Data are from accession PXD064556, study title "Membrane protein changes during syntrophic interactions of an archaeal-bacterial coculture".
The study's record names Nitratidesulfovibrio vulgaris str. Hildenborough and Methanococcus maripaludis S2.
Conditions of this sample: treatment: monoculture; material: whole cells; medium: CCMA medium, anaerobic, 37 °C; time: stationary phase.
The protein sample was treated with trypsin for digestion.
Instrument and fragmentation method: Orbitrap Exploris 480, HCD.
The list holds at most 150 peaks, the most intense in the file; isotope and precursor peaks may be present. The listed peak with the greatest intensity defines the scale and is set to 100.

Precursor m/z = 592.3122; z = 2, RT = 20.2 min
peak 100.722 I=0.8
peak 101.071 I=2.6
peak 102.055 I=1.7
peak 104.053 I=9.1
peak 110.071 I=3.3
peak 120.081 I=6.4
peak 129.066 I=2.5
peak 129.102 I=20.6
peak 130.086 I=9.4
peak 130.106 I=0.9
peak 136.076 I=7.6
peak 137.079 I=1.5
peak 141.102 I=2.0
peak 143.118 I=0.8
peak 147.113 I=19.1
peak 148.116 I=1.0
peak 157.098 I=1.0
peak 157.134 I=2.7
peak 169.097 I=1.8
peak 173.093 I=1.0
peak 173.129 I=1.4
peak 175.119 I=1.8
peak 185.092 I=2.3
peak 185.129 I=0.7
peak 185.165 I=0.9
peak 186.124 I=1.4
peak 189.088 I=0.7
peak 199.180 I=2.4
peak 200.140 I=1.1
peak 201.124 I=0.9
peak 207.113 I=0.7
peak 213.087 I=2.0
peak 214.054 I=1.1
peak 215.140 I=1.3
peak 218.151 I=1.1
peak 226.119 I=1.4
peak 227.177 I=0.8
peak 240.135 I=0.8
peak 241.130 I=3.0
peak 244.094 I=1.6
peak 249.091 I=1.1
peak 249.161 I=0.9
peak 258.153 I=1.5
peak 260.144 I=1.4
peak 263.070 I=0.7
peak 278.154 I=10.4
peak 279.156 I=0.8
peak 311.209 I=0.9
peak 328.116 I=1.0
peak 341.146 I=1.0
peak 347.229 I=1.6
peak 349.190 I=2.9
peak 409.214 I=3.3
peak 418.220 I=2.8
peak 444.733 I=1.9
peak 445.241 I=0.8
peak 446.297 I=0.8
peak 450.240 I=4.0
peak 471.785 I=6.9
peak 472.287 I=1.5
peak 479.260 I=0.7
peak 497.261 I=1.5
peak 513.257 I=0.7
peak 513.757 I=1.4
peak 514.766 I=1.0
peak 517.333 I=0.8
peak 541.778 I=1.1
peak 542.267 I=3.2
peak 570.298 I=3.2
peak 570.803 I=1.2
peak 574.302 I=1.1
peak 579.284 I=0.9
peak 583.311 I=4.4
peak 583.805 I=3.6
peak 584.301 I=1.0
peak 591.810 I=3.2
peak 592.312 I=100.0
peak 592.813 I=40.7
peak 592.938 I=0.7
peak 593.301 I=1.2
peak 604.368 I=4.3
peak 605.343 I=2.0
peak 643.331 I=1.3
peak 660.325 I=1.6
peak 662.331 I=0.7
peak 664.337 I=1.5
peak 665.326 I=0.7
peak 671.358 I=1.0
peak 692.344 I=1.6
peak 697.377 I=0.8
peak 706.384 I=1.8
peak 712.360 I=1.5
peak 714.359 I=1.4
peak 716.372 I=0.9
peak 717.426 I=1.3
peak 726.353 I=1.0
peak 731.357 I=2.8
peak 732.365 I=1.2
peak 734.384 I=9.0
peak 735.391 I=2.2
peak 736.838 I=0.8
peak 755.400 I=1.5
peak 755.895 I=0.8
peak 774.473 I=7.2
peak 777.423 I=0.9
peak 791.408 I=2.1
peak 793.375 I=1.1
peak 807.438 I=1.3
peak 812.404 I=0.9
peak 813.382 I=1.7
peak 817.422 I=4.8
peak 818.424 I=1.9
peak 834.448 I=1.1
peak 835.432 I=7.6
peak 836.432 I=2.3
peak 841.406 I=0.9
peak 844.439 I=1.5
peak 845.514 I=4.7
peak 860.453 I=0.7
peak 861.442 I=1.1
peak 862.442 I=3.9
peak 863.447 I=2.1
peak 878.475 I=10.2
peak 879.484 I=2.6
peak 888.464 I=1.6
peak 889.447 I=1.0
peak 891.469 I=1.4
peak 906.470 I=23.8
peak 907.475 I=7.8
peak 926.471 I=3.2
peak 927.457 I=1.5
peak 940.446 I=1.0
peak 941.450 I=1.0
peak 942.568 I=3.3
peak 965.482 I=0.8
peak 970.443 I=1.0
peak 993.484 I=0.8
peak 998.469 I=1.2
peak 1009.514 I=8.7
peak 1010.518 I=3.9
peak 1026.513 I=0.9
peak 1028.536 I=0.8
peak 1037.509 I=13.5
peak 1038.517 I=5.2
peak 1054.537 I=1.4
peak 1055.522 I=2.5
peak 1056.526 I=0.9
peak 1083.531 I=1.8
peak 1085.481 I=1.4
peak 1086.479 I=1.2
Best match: TRLSFETAMK
Assignment confidence: near certain, 99%
Modified residues: none | Calculated mass: 1182.6067 Da | Precursor error: +2.7 ppm | Share of listed intensity explained: 68% | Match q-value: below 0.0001 | Stretches of unproven order: T1-R2
Labelled peaks: y1 = 147.113 | y2 = 278.154 | y3 = 349.190 | y4 = 450.240 | y5 = 579.284 | y6 = 726.353 | y7 = 813.382 | y8 = 926.471 | b2 = 258.153 | b5 = 605.343 | b6 = 734.384 | b7 = 835.432 | b7 2+ = 418.220 | b8 = 906.470 | b9 = 1037.509 | y1-H2O = 129.102 | y1-NH3 = 130.086 | y2-H2O = 260.144 | b2-NH3 = 241.130 | b6-H2O = 716.372 | b7-H2O = 817.422 | b7-H2O 2+ = 409.214 | b8-H2O = 888.464 | b8-NH3 = 889.447 | b8-H2O 2+ = 444.733 | a7 = 807.438 | a8 = 878.475 | a9 = 1009.514 | precursor-H2O 2+ = 583.311 | precursor 2+ = 592.312 | internal-TA = 173.093 | internal-LS-CO = 173.129 | internal-LS = 201.124 | immonium E = 102.055 | immonium M = 104.053 | immonium F = 120.081 | y1-H2O isotope = 130.106 | y1 isotope = 148.116 | y2 isotope = 279.156 | precursor 2+ isotope = 592.813 | b6 isotope = 735.391 | b7-H2O isotope = 818.424 | b7 isotope = 836.432 | a8 isotope = 879.484 | b8 isotope = 907.475 | a9 isotope = 1010.518 | b9 isotope = 1038.517